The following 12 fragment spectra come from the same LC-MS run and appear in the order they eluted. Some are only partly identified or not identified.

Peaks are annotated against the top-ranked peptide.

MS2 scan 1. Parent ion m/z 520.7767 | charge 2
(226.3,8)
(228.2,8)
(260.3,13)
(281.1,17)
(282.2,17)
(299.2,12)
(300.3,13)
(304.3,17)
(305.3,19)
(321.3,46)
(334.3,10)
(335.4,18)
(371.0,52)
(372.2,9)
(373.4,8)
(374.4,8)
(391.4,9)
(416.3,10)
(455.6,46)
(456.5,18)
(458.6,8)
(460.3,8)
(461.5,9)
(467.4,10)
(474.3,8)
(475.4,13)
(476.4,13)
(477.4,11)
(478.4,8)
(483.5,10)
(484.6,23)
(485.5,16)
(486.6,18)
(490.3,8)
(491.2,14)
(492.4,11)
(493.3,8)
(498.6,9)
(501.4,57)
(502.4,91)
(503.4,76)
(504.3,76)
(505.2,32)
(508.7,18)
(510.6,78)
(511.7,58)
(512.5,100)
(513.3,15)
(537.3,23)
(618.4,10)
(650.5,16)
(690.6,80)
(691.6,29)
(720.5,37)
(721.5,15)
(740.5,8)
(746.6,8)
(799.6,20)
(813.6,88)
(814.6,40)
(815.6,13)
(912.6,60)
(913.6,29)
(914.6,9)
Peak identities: 321.3 is y2, 537.3 is y4, 650.5 is y5, 813.6 is y6, 912.6 is y7, 228.2 is b2, 391.4 is b3, 720.5 is b6, 374.4 is b3-NH3, 721.5 is b6 iso1, 814.6 is y6 iso1, 913.6 is y7 iso1
Possible peptides:
- KVYLSEC[Propionamide]K: 65%

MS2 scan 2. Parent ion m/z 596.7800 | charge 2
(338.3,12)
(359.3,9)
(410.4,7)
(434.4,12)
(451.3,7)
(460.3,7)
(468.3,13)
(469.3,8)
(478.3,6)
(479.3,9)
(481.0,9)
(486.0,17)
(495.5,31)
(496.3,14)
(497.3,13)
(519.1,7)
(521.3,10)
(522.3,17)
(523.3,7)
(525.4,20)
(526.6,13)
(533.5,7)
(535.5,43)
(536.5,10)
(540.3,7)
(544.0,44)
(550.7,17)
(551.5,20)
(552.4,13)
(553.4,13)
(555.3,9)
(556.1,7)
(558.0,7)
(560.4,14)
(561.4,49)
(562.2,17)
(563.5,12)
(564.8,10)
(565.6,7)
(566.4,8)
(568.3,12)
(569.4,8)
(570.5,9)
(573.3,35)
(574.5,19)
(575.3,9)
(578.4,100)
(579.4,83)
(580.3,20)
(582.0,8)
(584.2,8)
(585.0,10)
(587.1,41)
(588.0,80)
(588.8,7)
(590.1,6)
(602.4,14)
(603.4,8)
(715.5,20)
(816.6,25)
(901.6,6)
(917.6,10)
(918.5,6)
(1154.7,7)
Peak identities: 434.4 is y4, 602.4 is y6, 715.5 is y7, 816.6 is y8, 478.3 is b4, 917.6 is b9, 584.2 is y6-H2O, 359.3 is b3-H2O, 460.3 is b4-H2O, 573.3 is b5-H2O, 588.0 is precursor-H2O^2, 918.5 is b9 iso1
Possible peptides:
- DSC[Propionamide]TLPASAEK: 75%

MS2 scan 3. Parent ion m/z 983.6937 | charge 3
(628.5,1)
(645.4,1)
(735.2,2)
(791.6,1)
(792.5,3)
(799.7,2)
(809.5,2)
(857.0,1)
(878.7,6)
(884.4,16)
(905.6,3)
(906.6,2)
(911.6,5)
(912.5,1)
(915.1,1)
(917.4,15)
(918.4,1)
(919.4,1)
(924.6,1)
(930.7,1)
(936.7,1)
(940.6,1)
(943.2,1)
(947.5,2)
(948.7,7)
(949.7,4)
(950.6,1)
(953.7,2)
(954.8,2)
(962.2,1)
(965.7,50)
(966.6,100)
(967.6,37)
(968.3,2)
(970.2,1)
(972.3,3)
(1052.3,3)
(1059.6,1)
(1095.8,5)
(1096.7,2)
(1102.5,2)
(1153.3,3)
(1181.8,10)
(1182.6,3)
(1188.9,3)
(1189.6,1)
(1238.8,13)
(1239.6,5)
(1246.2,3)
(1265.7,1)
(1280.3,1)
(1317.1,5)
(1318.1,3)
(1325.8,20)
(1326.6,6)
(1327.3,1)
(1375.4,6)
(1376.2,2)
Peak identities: 792.5 is y13^2, 1181.8 is y20^2, 1238.8 is y21^2, 1325.8 is y22^2, 884.4 is y22^3, 917.4 is y23^3
Possible peptides:
- SLVC[Propionamide]NGDSDC[Carbamidomethyl]DEDSADEDRC[Carbamidomethyl]EDSER: 90%
Backbone bonds with an ion: 5 of 24

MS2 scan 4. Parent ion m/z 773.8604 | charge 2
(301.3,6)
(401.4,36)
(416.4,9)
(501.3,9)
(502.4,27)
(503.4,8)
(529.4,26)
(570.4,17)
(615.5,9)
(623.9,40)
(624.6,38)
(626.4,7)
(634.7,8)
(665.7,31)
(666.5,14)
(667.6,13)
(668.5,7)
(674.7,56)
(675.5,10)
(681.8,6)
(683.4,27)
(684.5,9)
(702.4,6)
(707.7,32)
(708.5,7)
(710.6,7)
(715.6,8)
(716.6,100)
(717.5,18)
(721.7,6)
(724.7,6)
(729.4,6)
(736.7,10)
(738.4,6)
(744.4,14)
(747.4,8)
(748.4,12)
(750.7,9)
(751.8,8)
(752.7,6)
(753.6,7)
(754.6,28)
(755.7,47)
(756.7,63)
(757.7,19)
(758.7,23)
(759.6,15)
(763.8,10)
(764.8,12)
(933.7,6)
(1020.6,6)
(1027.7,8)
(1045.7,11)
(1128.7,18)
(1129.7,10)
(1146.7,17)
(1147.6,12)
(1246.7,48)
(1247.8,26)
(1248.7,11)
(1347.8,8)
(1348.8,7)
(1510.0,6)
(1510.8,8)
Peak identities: 401.4 is y3, 502.4 is y4, 615.5 is y5, 702.4 is y6, 933.7 is y8, 1020.6 is y9, 1246.7 is y11, 623.9 is y11^2, 1347.8 is y12, 674.7 is y12^2, 738.4 is y13^2, 301.3 is b3, 1045.7 is b10, 1146.7 is b11, 729.4 is y13-H2O^2, 1027.7 is b10-H2O, 1128.7 is b11-H2O, 503.4 is y4 iso1, 1147.6 is b11 iso1, 1247.8 is y11 iso1, 1348.8 is y12 iso1
Possible peptides:
- AQTPESC[Propionamide]GSLTPER: 75%

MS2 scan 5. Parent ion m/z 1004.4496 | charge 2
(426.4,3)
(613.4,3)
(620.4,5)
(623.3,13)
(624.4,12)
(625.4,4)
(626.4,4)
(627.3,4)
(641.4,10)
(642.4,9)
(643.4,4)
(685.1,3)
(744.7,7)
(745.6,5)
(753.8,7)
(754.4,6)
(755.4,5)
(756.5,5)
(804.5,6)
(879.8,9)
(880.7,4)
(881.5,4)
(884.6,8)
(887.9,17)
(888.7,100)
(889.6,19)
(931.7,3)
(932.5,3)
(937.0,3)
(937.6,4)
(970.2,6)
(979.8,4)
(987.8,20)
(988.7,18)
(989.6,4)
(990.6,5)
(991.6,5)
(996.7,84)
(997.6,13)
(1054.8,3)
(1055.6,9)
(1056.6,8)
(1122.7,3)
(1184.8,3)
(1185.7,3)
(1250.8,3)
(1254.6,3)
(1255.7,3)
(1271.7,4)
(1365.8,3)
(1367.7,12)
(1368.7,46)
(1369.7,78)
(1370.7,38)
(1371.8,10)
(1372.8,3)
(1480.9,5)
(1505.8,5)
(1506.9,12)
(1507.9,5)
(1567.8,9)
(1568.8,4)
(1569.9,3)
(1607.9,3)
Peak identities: 884.6 is y6, 1054.8 is y8, 1367.7 is y11, 641.4 is b6, 623.3 is b6-H2O, 613.4 is a6, 1368.7 is a13
Possible peptides:
- FSPATHPSEGLEE[Methyl]NYC[Carbamidomethyl]R: 25%
- FSPATHPSEGLEENYC[Carbamidomethyl]R[Methyl]: 10%
The doubt is over which residue is modified.

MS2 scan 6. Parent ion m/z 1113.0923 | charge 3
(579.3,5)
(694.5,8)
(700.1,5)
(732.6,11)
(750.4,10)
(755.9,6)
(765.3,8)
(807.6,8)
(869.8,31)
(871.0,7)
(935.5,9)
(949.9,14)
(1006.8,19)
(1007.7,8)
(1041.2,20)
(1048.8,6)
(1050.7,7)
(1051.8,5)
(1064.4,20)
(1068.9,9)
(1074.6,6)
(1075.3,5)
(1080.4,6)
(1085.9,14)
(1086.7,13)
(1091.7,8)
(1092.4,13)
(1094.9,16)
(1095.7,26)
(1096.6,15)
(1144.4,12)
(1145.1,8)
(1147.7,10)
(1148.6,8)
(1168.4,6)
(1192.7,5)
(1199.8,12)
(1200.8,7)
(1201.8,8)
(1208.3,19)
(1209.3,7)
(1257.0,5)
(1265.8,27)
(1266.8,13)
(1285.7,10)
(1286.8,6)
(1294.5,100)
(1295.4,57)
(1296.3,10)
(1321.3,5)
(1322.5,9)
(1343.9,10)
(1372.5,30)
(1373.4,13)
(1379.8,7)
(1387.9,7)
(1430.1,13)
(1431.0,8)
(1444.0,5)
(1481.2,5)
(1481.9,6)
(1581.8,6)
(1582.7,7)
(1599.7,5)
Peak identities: 579.3 is y5, 694.5 is y6, 935.5 is y8, 1147.7 is y10, 869.8 is y15^2, 949.9 is y16^2, 1006.8 is y17^2, 1064.4 is y18^2, 1208.3 is y20^2, 1294.5 is y22^2, 1343.9 is y23^2, 1372.5 is y24^2, 1430.1 is y25^2, 1041.2 is y27^3, 750.4 is b7, 1599.7 is b14, 1095.7 is b19^2, 1201.8 is b21^2, 1322.5 is b23^2, 1481.2 is b26^2, 1285.7 is y22-H2O^2, 1144.4 is b20^2 or y19^2, 1265.8 is y21^2 or b22^2, 1148.6 is y10 iso1
Possible peptides:
- DTDM[Oxidation]DGVGDQC[Carbamidomethyl]DNC[Carbamidomethyl]PLEHN[Deamidated]PDQLDSDSDR: 80%

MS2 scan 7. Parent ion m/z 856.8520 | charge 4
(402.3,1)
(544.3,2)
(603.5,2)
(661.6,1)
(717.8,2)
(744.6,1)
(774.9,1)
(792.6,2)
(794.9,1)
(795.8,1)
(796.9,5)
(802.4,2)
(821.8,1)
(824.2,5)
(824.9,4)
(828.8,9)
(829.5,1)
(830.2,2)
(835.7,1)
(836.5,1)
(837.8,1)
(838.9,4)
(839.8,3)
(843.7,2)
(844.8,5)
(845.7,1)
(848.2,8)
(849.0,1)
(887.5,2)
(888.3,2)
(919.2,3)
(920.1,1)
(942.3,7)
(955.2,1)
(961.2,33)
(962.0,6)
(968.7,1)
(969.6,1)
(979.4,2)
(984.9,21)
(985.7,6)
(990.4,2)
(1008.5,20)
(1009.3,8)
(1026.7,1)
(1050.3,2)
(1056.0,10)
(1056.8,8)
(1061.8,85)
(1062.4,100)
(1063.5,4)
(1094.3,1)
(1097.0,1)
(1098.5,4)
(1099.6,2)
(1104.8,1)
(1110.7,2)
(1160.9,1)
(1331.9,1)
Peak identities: 919.2 is y15^2, 844.8 is y21^3, 942.3 is y23^3, 961.2 is y24^3, 984.9 is y25^3, 1008.5 is y26^3, 1061.8 is y27^3, 1056.0 is y27-H2O^3
Possible peptides:
- IQC[Carbamidomethyl]AAGYEQSEHN[Deamidated]VC[Carbamidomethyl]QDIDEC[Carbamidomethyl]TAGTHNC[Carbamidomethyl]R: 45%
- IQC[Carbamidomethyl]AAGYEQSEHNVC[Carbamidomethyl]QDIDEC[Carbamidomethyl]TAGTHNC[Carbamidomethyl]R isolated at M+1: 25%
- IQC[Carbamidomethyl]AAGYEQSEHNVC[Carbamidomethyl]QDIDEC[Carbamidomethyl]TAGTHN[Deamidated]C[Carbamidomethyl]R: 10%
- IQC[Carbamidomethyl]AAGYEQ[Deamidated]SEHNVC[Carbamidomethyl]QDIDEC[Carbamidomethyl]TAGTHNC[Carbamidomethyl]R: 10%

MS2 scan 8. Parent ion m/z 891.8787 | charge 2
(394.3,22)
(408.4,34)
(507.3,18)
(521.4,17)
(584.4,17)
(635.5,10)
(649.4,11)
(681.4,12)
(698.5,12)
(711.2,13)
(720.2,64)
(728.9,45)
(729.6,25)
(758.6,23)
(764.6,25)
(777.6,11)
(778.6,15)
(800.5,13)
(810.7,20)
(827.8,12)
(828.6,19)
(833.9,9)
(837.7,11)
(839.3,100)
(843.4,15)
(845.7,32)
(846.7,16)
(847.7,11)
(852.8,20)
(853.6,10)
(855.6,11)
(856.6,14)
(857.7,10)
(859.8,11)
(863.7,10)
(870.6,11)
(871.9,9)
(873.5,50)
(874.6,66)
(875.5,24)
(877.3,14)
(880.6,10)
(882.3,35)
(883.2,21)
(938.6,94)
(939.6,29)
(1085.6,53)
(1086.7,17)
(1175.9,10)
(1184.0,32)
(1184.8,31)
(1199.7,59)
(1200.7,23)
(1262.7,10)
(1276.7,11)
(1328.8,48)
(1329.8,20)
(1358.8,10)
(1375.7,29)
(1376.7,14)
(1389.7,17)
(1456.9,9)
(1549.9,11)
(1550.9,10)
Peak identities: 408.4 is y3, 521.4 is y4, 649.4 is y5, 778.6 is y6, 938.6 is y7, 1085.6 is y8, 1199.7 is y9, 1328.8 is y10, 1456.9 is y11, 728.9 is y11^2, 810.7 is y12^2, 584.4 is b4, 698.5 is b5, 845.7 is b6, 1262.7 is b9, 1375.7 is b10, 681.4 is b5-NH3, 828.6 is b6-NH3, 846.7 is b6 iso1, 939.6 is y7 iso1, 1086.7 is y8 iso1, 1200.7 is y9 iso1, 1329.8 is y10 iso1, 1376.7 is b10 iso1
Possible peptides:
- YYQENFC[Carbamidomethyl]EQIC[Propionamide]SK: 90%
Backbone bonds with an ion: 10 of 12

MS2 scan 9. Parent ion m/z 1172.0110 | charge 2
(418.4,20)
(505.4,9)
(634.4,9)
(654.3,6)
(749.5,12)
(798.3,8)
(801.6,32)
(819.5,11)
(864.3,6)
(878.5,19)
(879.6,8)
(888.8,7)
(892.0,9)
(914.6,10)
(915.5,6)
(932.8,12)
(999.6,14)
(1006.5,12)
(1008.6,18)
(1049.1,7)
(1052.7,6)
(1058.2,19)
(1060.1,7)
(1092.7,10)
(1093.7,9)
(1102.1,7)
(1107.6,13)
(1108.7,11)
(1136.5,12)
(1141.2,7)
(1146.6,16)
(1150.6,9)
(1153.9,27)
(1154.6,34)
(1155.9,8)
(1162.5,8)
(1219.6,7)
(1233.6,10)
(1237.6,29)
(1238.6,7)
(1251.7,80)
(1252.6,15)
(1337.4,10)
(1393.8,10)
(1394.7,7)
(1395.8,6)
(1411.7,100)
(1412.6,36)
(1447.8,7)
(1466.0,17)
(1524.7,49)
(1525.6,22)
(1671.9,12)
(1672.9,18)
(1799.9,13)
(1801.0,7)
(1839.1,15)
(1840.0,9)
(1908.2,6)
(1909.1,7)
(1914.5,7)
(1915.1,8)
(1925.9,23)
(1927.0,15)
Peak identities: 418.4 is y3, 505.4 is y4, 634.4 is y5, 749.5 is y6, 878.5 is y7, 1006.5 is y8, 1107.6 is y9, 1251.7 is y11, 1411.7 is y12, 1524.7 is y13, 1671.9 is y14, 1799.9 is y15, 1008.6 is y17^2, 1058.2 is y18^2, 819.5 is b7, 932.8 is b8, 1092.7 is b9, 1466.0 is b13, 1925.9 is b17, 1146.6 is y10-H2O, 1233.6 is y11-H2O, 999.6 is y17-H2O^2, 1049.1 is y18-H2O^2, 801.6 is b7-H2O, 914.6 is b8-H2O, 1219.6 is b11-NH3, 1447.8 is b13-H2O, 879.6 is y7 iso1, 1108.7 is y9 iso1, 1252.6 is y11 iso1, 1412.6 is y12 iso1, 1525.6 is y13 iso1, 1801.0 is y15 iso1, 1927.0 is b17 iso1
Possible peptides:
- EVVTDQFLC[Carbamidomethyl]SGTQEDESPC[Propionamide]K: 75%

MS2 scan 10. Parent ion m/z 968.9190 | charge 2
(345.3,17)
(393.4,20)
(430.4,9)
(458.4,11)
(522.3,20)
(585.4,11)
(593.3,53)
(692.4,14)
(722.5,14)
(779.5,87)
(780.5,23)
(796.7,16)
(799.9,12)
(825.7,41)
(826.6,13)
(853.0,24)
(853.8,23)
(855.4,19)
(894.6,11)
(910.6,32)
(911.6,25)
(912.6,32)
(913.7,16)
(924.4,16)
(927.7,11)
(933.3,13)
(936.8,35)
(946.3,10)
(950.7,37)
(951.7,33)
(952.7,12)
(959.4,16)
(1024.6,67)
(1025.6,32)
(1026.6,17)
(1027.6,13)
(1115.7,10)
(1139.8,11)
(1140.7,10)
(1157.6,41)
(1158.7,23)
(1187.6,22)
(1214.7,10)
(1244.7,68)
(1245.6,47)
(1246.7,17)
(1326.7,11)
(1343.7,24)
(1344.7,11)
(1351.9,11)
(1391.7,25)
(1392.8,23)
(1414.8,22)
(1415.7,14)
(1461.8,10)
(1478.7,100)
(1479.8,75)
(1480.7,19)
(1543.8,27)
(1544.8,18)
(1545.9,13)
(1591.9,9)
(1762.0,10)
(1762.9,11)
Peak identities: 393.4 is y3, 522.3 is y4, 593.3 is y5, 722.5 is y6, 779.5 is y7, 910.6 is y8, 1024.6 is y9, 1187.6 is y10, 1244.7 is y11, 1391.7 is y12, 1478.7 is y13, 1591.9 is y14, 796.7 is y14^2, 853.0 is y15^2, 345.3 is b3, 458.4 is b4, 692.4 is b6, 912.6 is b8, 1157.6 is b10, 1214.7 is b11, 1343.7 is b12, 1414.8 is b13, 1543.8 is b14, 1762.0 is b16, 585.4 is y10-H2O^2, 894.6 is b8-H2O, 1326.7 is b12-NH3, 430.4 is a4, 959.4 is precursor-H2O^2, 780.5 is y7 iso1, 913.7 is b8 iso1, 1025.6 is y9 iso1, 1158.7 is b10 iso1, 1245.6 is y11 iso1, 1344.7 is b12 iso1, 1392.8 is y12 iso1, 1415.7 is b13 iso1, 1479.8 is y13 iso1, 1544.8 is b14 iso1, 1762.9 is b16 iso1
Possible peptides:
- AC[Carbamidomethyl]LISM[Oxidation]GYNMGEAEFAR isolated at M+1: 90%
Backbone bonds with an ion: 14 of 16

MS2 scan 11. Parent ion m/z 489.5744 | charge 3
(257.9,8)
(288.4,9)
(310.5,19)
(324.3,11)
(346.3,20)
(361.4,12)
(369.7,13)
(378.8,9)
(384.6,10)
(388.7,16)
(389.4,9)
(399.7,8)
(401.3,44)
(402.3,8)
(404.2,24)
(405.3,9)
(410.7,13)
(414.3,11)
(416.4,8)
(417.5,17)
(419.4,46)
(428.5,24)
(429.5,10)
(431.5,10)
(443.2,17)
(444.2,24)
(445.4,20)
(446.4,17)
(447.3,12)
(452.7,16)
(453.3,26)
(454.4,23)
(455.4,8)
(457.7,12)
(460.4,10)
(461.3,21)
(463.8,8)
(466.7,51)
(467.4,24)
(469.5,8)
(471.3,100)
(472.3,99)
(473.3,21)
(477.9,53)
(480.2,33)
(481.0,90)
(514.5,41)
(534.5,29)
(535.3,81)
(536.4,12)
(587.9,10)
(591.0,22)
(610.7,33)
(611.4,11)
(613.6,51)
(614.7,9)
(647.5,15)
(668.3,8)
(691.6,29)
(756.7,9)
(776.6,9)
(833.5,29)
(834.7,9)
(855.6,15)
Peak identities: 404.2 is y3, 535.3 is y4, 346.3 is y6^2, 410.7 is y7^2, 534.5 is b4, 647.5 is b5, 776.6 is b6, 388.7 is b6^2, 833.5 is b7, 417.5 is b7^2, 466.7 is b8^2, 610.7 is b10^2, 668.3 is b11^2, 405.3 is y3 iso1, 536.4 is y4 iso1
Possible peptides:
- FVTWIEGVMRN[Deamidated]N: 70%
- FVTWIEGVMRNN[Deamidated]: 25%
The doubt is over which residue is modified.

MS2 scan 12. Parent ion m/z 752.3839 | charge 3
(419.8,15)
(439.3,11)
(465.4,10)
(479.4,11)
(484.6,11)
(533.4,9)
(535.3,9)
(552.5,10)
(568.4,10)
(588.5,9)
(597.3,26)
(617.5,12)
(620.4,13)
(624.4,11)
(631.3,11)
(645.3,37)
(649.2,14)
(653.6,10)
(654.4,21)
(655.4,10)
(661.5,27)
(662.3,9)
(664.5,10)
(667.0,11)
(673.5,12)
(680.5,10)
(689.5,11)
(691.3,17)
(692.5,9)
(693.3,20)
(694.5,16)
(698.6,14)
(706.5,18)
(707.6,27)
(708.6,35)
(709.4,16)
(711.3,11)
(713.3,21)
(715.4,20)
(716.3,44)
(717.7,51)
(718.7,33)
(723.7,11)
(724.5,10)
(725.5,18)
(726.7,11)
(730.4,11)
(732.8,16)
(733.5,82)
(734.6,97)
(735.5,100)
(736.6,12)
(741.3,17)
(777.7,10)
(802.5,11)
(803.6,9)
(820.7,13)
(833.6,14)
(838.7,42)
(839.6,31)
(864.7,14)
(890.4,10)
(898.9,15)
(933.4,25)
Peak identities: 838.7 is y6, 933.4 is b8, 645.3 is b11^2, 802.5 is b7-H2O
Possible peptides:
- TLDEFTIIQN[Deamidated]LQPQYQFR: 15%
- TLDEFTIIQ[Deamidated]NLQPQYQFR: 10%
The doubt is over which residue is modified.

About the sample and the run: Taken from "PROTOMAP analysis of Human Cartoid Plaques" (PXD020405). Sample organism: Homo sapiens. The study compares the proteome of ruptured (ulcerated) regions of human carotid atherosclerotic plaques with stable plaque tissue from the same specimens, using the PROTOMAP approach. 100 µg protein extract separated on 10% SDS-PAGE; each lane cut into 22 bands, in-gel trypsin digestion; label-free LC-MS/MS on LTQ or LTQ Orbitrap Velos. Sample conditions: material: carotid atherosclerotic plaque tissue; clinical group: carotid atherosclerosis; method: SDS-PAGE in-gel tryptic digest, label-free LC-MS/MS; fraction: gel band 5. Protease used: trypsin. Ions fragmented via CID. MS2 resolution: low (0.5 m/z tolerance).